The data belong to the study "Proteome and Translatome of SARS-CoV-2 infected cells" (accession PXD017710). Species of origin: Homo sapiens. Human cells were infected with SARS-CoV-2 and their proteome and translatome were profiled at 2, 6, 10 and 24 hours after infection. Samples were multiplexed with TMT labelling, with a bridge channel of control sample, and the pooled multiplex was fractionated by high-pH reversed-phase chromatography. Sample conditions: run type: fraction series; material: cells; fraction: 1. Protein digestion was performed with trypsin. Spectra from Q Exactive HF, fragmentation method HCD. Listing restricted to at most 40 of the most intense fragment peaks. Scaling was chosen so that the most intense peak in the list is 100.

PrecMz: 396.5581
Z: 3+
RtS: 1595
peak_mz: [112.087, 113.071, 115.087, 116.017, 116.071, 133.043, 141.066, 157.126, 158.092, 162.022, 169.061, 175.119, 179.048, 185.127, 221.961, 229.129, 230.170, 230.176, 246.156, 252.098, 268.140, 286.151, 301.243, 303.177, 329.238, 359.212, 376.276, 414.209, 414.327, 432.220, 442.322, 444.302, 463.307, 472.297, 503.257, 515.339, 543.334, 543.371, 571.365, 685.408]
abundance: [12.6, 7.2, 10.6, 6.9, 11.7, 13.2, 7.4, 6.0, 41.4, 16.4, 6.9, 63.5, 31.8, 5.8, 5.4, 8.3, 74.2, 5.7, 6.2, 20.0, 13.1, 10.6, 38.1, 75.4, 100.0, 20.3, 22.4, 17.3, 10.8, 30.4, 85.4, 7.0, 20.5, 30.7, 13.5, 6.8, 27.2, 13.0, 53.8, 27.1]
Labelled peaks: {"b(1)": 329.238, "b(2)": 442.322, "y(3)": 303.177, "tag ion": 230.170, "y(1)": 175.119, "b(3)": 571.365, "y(1)-NH3": 158.092, "a(1)": 301.243, "y(4)": 432.220, "b(4)": 685.408, "y(4)-H2O": 414.209, "y(5)": 503.257, "a(3)": 543.371, "imm R-NH3": 112.087, "a(2)": 414.327, "y(3)-NH3": 286.151, "y(2)-NH3": 229.129, "y(2)": 246.156}
Best match: [+229.1629]-VLENAEGAR
Assignment confidence: very high, 99%
Calculated mass: 1186.6509 Da; Explained intensity: 69%; Bond coverage: 8 of 8; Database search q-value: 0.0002; Protein: Stress-70 protein, mitochondrial (HSPA9, P38646); Position in protein: 77-85; Organism: Homo sapiens; Order taken from the database: none